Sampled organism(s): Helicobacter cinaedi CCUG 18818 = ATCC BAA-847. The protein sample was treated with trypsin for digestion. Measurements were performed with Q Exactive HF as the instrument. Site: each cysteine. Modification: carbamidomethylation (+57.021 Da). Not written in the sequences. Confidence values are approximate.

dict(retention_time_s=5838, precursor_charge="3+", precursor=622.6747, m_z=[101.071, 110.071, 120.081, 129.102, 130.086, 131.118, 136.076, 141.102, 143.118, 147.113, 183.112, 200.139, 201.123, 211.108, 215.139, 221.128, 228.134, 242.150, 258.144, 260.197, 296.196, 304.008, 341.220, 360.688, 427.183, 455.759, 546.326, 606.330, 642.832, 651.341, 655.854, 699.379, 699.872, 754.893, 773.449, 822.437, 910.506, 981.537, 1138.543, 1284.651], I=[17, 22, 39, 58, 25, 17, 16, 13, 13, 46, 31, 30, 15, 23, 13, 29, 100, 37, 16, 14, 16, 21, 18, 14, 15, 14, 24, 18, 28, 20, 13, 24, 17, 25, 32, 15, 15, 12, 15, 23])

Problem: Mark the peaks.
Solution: 147.113 y1, 260.197 y2, 546.326 y5, 773.449 y7, 910.506 y8, 455.759 y8^2, 981.537 y9, 1284.651 y12, 642.832 y12^2, 699.379 y13^2, 228.134 b2, 341.220 b3, 129.102 y1-H2O, 130.086 y1-NH3, 754.893 y14-NH3^2, 211.108 b2-NH3, 200.139 a2, 183.112 LS-H2O internal, 201.123 LS internal, 215.139 LT internal, 242.150 LQ internal, 101.071 Q immonium, 110.071 H immonium

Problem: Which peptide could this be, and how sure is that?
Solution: LNLQLSTDAHNLTNALK
Probability: 99%
Runners-up: n/a